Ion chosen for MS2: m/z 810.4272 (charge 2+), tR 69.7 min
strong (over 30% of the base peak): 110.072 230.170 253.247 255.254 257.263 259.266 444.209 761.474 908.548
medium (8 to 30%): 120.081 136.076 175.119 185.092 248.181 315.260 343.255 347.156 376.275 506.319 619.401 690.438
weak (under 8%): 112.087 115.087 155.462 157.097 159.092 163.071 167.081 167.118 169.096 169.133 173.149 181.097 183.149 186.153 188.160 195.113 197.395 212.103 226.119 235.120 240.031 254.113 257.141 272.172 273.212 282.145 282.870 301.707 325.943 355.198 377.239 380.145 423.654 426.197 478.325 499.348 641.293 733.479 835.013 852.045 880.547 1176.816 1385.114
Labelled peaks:
- y2, 163.071
- y4, 347.156
- y5, 444.209
- b1, 343.255
- b2, 506.319
- b3, 619.401
- b4, 690.438
- b5, 761.474
- b6, 908.548
- y5-H2O, 426.197
- a1, 315.260
- a2, 478.325
- a5, 733.479
- a6, 880.547
- internal PPS, 282.145
- immonium H, 110.072
- immonium F, 120.081
- immonium Y, 136.076
- cleaved tag, 230.170
Potential peptides:
1. [TMT6plex]-LYIAAFHMPPSSG [0.99]
Modifications: a TMT 6/10/11-plex tag on the N-terminus; Chemical formula: C73[13C]4H115N16[15N]O19S; Calculated monoisotopic mass: 1618.8380 Da; Matched intensity: 47%; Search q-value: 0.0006; Protein's organism: Pisum sativum; Measured neutral mass: 1618.840 Da; Specificity: one end was not made by the enzyme; Order taken from the database: H7-M8, P10-S11, S12-G13

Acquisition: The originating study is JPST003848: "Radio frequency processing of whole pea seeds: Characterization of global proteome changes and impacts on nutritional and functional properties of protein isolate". Species sampled: Lathyrus oleraceus subsp. oleraceus. Recorded for this sample: material: seed protein isolate. The proteins underwent trypsin digestion. MS/MS acquired on Q Exactive.